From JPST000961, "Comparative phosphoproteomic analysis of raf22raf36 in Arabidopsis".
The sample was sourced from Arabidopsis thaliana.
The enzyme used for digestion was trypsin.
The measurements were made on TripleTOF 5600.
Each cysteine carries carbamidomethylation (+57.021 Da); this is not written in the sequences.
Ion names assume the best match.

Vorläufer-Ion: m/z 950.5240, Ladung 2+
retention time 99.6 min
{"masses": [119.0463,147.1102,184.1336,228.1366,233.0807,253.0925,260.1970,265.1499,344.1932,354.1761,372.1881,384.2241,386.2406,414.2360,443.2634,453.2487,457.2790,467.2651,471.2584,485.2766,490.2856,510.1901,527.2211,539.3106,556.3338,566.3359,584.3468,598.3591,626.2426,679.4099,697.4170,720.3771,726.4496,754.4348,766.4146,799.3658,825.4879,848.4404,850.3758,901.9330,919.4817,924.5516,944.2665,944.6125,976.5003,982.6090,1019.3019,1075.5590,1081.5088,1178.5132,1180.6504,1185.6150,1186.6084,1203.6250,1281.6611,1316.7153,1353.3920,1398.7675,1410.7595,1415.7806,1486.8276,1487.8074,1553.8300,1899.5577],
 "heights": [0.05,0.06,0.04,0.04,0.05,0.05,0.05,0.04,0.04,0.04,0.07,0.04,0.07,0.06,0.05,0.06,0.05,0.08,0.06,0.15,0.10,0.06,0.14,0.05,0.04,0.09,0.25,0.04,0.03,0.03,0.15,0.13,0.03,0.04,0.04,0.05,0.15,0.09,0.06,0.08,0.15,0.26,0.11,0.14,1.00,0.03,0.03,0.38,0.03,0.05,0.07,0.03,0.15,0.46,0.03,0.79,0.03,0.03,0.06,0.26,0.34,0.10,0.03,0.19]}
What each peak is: y1+ at 147.1102; internal QV at 228.1366; y2+ at 260.1970; a5+ at 386.2406; b5+ at 414.2360; a6+ at 457.2790; b6-H2O+ at 467.2651; b6+ at 485.2766; y4+ at 490.2856; b7-H2O+ at 566.3359; b7+ at 584.3468; b8-H2O+ at 679.4099; b8+ at 697.4170; y6+ at 720.3771; b9+ at 825.4879; y7+ at 848.4404; y8+ at 919.4817; b10+ at 924.5516; y9+ at 976.5003; y10+ at 1075.5590; b13+ at 1180.6504; y11-H2O+ at 1185.6150; y11-NH3+ at 1186.6084; y11+ at 1203.6250; y12+ at 1316.7153; y13-NH3+ at 1398.7675; b15+ at 1410.7595; y13+ at 1415.7806; y14+ at 1486.8276
Shortlist:
  LSGGVAVIQVGAQTETELK 99%
Mods: none | Theoretical neutral mass: 1899.0313 Da | Mass error: +1.1 ppm | Share of listed intensity explained: 73% | Neutral mass: 1899.033 Da | Stretches of unproven order: L1-V5, T14-E15, T16-E17